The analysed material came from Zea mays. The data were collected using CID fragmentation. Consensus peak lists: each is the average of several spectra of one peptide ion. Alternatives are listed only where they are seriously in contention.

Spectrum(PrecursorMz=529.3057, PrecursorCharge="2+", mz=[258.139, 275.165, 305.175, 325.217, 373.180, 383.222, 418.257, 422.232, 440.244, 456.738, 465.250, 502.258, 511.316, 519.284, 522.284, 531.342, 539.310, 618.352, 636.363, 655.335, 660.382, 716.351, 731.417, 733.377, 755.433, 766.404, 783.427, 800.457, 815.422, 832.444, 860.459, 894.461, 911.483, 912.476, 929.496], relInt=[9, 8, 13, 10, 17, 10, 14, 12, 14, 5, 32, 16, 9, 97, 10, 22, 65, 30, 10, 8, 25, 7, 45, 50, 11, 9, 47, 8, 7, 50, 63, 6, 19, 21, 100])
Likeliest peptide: KPVDVPFQK [almost certain]
Chemical formula: C50H80N12O13; Explained intensity: 77%; Residues whose order the peaks leave open: none
Fragment assignments: 258.14 = y2-NH3 | 275.17 = y2 | 325.22 = b3 | 373.18 = int(PFQ) | 422.23 = y3 | 440.24 = b4 | 456.74 = y8-NH3²⁺ | 465.25 = y8²⁺ | 502.26 = y4-NH3 | 511.32 = a5 | 519.28 = y4 | 522.28 = b5-NH3 | 539.31 = b5 | 618.35 = y5 | 636.36 = b6 | 655.34 = int(PVDVPF) | 716.35 = y6-NH3 | 733.38 = y6 | 755.43 = a7 | 766.40 = b7-NH3 | 783.43 = b7 | 815.42 = y7-NH3 | 832.44 = y7 | 894.46 = b8-NH3 | 911.48 = b8 | 912.48 = y8-NH3 | 929.50 = y8